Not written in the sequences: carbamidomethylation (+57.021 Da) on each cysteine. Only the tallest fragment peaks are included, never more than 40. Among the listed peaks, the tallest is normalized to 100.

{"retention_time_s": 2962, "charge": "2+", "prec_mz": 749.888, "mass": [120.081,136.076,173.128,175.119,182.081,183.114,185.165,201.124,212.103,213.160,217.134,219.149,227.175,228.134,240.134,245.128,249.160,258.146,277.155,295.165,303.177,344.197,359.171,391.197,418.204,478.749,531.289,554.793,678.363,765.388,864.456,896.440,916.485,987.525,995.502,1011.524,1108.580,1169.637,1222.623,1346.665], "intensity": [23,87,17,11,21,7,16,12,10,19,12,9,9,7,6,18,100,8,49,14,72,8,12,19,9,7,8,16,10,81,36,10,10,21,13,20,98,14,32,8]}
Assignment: YINPFVSFIDQR
Confidence: 50%
Other candidates: YINPFVSFLDQR, 50%
I/L variants: identical fragment masses.
Ions assigned for the first candidate: immonium F 120.081, immonium Y 136.076, y1 175.119, internal NP 212.103, internal PF-CO 217.134, internal IN 228.134, internal PF 245.128, a2 249.160, b2 277.155, y2 303.177, internal PFV 344.197, internal NPF 359.171, b3 391.197, y3 418.204, y4 531.289, y9++ 554.793, y5 678.363, y6 765.388, y7 864.456, y8 1011.524, y9 1108.580, y10 1222.623

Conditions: The sample was obtained from Homo sapiens. Fragmentation was carried out by HCD.